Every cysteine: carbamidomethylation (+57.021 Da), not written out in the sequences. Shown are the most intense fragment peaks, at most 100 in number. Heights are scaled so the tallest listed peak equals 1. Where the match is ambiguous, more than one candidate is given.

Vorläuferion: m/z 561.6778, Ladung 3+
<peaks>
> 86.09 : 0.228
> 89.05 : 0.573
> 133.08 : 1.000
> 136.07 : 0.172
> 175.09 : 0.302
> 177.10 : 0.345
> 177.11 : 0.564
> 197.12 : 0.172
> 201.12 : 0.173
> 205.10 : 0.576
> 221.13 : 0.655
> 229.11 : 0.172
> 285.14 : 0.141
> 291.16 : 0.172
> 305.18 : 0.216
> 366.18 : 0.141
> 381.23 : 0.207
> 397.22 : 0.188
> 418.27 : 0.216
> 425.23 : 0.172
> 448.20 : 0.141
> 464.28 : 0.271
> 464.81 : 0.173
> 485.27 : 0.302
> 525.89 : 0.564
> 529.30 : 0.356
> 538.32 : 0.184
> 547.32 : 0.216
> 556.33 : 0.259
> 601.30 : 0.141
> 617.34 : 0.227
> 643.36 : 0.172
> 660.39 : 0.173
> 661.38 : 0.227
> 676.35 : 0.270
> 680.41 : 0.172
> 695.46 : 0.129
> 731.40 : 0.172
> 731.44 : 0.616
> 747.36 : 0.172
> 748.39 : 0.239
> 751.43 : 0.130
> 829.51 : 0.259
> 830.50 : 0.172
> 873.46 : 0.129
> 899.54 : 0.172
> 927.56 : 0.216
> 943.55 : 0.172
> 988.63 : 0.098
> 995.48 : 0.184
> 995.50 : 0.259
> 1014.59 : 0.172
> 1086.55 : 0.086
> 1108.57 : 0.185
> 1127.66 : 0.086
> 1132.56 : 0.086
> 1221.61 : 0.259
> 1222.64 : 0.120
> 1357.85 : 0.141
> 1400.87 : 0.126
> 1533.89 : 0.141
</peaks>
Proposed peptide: ITVELISPVALELGTK (90%)
Calculated mass: 1681.9866 Da | Error: +14.8 ppm | Matched intensity: 28% | Bonds covered: 9 of 15 | From protein: Elongation factor Tu (tuf, P56003) | Residues: 364-379 | Neutral mass: 1682.012 Da | Order not shown by the fragments: I1-L5, G14-K16
Peak assignments:
imm L/I	86.09
b2-H2O	197.12
y4-NH3(2+)	201.12
y3	305.18
y4	418.27
b4-H2O	425.23
y9(2+)	464.28
y5-H2O	529.30
b5-H2O	538.32
y5	547.32
b5	556.33
y6-NH3	643.36
y6	660.39
y7	731.44
y8	830.50
y9	927.56
y10	1014.59
y11	1127.66

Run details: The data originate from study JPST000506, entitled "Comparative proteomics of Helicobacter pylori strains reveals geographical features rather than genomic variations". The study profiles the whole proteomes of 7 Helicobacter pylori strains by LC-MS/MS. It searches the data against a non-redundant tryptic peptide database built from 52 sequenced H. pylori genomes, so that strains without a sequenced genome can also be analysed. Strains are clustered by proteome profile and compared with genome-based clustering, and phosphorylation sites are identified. Experimental condition: organism: Helicobacter pylori. Proteins were subjected to digestion with trypsin.